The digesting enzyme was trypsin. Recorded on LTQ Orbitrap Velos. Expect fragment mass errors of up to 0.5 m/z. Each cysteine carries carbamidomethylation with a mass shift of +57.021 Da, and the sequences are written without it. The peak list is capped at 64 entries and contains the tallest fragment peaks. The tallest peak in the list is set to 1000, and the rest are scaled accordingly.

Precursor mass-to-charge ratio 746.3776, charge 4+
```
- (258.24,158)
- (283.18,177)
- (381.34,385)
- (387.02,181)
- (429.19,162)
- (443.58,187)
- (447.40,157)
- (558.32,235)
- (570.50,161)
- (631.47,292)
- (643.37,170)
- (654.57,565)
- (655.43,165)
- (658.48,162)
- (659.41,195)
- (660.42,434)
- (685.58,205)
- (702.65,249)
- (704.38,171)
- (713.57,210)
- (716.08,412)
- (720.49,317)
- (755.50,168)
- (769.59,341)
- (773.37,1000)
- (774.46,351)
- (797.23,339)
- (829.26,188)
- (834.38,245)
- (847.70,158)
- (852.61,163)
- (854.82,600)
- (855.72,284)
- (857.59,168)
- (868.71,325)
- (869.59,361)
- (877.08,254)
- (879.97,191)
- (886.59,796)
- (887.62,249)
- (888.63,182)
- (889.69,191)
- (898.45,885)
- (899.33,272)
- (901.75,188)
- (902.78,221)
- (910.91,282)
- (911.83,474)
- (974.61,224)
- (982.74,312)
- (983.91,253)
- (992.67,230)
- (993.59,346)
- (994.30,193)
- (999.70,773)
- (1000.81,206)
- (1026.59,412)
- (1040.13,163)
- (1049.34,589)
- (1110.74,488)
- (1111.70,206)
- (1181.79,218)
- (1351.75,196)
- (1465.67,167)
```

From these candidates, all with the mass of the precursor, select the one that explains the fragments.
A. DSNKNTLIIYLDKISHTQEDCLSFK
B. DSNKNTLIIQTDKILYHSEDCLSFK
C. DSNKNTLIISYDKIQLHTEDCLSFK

A

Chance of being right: 0.99
Assigned peaks: 381.34: y3; 654.57: y5; 769.59: y6; 898.45: y7; 1026.59: y8; 1351.75: y11; 797.23: y13++; 854.82: y14++; 910.91: y15++; 992.67: y16++; 1049.34: y17++; 889.69: y22+++; 660.42: b6; 773.37: b7; 886.59: b8; 999.70: b9; 1040.13: y17-H2O++; 643.37: b6-NH3; 755.50: b7-H2O; 869.59: b8-NH3; 655.43: y5 isotope; 774.46: b7 isotope; 887.62: b8 isotope; 899.33: y7 isotope; 1000.81: b9 isotope